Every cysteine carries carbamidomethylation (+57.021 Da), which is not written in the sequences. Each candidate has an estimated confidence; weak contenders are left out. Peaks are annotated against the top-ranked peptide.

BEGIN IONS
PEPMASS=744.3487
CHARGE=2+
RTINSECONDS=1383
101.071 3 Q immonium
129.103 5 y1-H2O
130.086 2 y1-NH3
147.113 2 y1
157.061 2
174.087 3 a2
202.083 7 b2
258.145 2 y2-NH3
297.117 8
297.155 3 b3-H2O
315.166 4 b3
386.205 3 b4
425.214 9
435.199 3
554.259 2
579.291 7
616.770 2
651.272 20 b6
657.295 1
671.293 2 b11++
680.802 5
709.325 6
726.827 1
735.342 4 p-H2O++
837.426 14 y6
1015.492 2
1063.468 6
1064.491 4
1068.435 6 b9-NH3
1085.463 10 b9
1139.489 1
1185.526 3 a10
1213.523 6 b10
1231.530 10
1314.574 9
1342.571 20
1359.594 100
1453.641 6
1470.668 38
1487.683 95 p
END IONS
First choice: NSLAQDYRDQQK and a sodium ion in place of a proton (+21.982 Da), position not fixed by the fragments
Estimated confidence: 0.90
Alternative assignments: none in contention

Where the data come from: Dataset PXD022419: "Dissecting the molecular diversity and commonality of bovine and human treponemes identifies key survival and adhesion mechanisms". Sample conditions: material: cell pellet. Protease used: trypsin. Instrument of acquisition: Q Exactive.